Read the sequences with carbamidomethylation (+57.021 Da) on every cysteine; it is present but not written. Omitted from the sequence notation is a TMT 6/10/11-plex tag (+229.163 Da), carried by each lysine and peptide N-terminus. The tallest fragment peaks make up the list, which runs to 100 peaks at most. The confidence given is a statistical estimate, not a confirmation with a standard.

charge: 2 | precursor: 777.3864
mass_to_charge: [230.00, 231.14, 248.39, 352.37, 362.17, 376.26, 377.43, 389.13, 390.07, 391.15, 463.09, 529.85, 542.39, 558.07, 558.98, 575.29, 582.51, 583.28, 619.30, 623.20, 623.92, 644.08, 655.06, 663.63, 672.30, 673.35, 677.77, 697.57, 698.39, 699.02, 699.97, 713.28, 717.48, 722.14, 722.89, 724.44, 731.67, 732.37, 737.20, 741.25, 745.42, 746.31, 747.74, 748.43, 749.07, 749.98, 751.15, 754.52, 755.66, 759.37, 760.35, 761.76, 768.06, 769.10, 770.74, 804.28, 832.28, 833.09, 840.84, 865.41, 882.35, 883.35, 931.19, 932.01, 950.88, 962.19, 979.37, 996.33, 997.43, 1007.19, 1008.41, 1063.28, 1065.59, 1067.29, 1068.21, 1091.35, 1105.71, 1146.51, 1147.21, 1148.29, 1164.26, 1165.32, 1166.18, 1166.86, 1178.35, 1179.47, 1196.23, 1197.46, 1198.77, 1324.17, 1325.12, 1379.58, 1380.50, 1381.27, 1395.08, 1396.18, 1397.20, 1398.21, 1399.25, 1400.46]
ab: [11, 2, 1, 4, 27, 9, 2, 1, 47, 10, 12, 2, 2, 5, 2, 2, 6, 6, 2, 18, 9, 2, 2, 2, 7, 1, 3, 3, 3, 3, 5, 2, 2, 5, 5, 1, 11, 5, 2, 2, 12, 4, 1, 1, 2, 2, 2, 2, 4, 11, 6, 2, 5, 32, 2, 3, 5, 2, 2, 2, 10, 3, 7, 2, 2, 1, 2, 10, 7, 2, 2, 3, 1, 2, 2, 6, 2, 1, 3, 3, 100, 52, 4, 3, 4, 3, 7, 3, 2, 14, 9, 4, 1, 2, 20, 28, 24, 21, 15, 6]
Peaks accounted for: y1 (376.26), y2 (463.09), y3 (623.20), y4 (722.14), y5 (882.35), y6 (996.33), y8 (1164.26), b1 (390.07), b3 (558.07), b4 (672.30), b5 (832.28), b6 (931.19), b7 (1091.35), b8 (1178.35), y5-NH3 (865.41), a1 (362.17), a5 (804.28), p-NH3^2+ (769.10), y1 M+1 (377.43), b1 M+1 (391.15), b3 M+1 (558.98), b4 M+1 (673.35), b5 M+1 (833.09), y5 M+1 (883.35), b6 M+1 (932.01), y6 M+1 (997.43), y8 M+1 (1165.32)
Putative peptide: CPANCVCSK, 99%
Theoretical neutral mass: 1552.7566 Da; Mass error: +1.1 ppm; Explained intensity: 53%; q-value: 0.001

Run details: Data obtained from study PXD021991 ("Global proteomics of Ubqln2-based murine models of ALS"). Species in the dataset: Homo sapiens and Mus musculus. Sample conditions: material: hippocampus; tmt channels: Ubqln2 knockout and wild type littermates mixed; method: TMT10-plex SPS-MS3, Orbitrap Fusion; fraction: 6. The digesting enzyme was trypsin. The spectra were recorded with CID fragmentation. Low-resolution MS/MS; allow 0.5 m/z on fragment masses.